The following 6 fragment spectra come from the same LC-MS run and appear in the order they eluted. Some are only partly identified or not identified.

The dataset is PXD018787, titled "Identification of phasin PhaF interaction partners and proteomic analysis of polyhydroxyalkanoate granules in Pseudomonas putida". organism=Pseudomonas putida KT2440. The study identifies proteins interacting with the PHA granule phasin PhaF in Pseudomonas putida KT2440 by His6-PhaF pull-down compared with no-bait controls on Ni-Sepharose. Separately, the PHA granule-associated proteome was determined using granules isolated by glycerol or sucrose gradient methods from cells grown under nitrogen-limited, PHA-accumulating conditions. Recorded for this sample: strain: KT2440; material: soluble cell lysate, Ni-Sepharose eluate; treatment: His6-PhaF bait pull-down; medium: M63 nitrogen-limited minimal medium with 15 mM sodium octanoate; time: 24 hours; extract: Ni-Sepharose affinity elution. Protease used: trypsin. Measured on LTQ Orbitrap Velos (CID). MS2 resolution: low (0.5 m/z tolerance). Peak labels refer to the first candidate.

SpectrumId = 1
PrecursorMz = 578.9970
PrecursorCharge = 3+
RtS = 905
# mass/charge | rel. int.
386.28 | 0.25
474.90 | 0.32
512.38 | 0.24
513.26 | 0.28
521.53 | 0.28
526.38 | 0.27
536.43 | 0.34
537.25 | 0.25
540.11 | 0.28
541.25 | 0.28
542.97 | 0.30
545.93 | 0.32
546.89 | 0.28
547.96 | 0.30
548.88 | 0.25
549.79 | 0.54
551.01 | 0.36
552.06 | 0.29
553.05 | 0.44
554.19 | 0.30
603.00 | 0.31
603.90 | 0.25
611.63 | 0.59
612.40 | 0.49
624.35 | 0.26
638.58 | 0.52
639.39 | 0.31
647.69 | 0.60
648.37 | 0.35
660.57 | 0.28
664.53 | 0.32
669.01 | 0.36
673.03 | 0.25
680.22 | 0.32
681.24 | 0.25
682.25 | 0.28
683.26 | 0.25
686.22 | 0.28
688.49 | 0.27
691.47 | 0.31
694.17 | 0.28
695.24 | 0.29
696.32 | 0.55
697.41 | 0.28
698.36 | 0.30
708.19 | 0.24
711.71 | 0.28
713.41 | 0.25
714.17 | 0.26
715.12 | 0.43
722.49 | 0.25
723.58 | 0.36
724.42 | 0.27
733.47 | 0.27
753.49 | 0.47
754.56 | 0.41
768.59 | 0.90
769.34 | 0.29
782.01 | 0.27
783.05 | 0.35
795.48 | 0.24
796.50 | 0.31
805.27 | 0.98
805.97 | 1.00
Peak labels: -
Peptide candidates: none found

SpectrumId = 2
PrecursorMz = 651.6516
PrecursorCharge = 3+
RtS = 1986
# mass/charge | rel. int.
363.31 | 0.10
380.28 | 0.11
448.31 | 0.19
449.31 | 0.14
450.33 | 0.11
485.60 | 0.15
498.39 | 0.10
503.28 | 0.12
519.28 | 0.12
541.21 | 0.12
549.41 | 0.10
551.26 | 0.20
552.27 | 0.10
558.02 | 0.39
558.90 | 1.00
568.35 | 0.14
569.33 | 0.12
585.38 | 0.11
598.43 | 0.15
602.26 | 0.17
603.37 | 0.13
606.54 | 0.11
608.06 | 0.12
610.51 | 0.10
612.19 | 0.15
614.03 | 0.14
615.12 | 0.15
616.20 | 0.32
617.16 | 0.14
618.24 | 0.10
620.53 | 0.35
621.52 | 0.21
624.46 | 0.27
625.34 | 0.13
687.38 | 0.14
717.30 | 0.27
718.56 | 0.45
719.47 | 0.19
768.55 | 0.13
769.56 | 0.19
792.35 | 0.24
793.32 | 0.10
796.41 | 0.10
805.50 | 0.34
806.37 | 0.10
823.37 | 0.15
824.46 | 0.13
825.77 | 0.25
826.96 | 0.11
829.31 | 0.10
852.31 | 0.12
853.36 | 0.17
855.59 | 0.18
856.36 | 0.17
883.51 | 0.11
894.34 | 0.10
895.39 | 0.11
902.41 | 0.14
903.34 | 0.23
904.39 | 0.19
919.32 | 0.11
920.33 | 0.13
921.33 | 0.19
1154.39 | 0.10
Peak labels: -
Peptide candidates: unknown

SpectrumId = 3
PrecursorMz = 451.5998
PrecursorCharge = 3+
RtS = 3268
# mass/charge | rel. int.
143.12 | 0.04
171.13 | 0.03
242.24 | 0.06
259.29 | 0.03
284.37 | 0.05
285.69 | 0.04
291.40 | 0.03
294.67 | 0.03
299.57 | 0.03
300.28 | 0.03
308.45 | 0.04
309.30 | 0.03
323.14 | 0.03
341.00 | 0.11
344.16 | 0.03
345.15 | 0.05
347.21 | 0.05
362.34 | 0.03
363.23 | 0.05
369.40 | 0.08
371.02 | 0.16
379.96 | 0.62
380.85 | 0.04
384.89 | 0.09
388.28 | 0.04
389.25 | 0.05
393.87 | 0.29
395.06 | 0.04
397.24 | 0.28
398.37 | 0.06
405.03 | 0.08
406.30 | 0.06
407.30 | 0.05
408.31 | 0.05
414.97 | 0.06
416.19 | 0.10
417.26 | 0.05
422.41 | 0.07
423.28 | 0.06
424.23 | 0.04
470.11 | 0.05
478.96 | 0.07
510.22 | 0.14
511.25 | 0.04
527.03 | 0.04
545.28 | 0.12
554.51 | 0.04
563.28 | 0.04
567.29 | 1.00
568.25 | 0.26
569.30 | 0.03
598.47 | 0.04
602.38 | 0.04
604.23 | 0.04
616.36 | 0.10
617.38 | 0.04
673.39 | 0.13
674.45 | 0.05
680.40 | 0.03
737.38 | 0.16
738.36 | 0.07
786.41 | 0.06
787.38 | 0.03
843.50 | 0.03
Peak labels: 389.25 = y3 +IEK, 545.28 = y4 +R, 673.39 = y5 +Q, 786.41 = y6 +L, 393.87 = y6++, 171.13 = b2 +AV, 567.29 = b6, 680.40 = b7 +L, 341.00 = b7++, 384.89 = y6-H2O++, 143.12 = a2, 568.25 = b6 isotope, 674.45 = y5 isotope, 787.38 = y6 isotope
Peptide candidates:
1. AVDPALLQRIEK (high)

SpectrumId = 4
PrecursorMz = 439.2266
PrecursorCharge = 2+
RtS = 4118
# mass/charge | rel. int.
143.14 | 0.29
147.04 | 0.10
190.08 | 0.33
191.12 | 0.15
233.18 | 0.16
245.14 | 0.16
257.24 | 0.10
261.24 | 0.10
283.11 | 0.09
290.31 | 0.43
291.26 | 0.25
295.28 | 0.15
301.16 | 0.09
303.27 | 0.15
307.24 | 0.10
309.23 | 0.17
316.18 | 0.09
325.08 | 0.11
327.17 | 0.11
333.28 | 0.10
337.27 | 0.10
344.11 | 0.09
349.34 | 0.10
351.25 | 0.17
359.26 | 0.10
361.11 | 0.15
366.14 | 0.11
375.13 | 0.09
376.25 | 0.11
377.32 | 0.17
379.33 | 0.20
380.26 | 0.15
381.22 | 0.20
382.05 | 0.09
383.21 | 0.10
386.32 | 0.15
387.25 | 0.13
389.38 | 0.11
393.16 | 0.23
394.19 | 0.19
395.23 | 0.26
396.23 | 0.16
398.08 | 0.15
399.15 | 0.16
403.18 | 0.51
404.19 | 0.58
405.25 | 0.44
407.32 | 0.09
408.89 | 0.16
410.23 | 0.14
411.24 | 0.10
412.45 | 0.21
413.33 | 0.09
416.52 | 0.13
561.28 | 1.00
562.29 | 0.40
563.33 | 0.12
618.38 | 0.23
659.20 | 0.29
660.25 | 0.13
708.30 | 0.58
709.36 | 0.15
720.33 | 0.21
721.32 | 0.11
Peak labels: -
Peptide candidates: no peptide assigned

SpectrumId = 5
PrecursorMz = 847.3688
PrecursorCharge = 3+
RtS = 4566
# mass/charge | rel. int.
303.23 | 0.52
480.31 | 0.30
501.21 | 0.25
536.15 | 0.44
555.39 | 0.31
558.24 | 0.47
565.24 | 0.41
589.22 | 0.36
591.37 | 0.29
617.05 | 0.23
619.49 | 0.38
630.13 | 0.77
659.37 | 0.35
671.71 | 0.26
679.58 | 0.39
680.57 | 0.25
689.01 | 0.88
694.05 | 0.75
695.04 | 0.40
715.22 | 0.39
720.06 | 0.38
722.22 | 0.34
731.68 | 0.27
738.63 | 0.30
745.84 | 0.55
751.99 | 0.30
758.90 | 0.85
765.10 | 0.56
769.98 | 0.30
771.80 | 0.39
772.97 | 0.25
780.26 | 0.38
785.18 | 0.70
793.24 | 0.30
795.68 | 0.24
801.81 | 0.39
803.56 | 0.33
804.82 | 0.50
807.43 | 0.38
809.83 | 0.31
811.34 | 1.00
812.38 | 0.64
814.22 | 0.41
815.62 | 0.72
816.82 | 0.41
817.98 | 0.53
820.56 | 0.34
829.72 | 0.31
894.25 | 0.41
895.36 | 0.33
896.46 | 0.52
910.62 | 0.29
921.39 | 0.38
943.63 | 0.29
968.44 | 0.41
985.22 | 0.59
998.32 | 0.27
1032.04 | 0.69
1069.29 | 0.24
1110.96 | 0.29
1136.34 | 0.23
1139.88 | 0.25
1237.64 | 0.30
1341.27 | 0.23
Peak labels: -
Peptide candidates: unassigned

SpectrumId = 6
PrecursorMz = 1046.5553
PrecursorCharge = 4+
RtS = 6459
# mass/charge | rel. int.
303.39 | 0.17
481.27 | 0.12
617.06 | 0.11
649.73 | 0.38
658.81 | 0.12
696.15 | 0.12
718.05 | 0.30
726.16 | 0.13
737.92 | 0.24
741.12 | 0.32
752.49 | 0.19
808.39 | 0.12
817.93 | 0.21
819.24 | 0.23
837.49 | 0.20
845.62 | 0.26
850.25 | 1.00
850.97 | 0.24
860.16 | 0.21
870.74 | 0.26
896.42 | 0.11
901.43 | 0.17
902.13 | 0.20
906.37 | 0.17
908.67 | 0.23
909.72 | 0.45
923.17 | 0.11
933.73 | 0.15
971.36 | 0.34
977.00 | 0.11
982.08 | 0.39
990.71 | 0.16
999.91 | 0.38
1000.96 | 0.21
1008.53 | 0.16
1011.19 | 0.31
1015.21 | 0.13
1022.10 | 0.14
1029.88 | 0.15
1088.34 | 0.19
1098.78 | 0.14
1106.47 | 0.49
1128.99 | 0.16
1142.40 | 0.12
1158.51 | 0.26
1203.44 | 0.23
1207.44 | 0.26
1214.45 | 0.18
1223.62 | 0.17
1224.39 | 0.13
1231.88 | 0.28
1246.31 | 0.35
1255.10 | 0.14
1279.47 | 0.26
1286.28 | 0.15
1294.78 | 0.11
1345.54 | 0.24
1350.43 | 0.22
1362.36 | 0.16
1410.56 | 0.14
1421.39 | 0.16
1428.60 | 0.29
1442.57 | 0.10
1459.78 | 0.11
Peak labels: -
Peptide candidates: no reliable match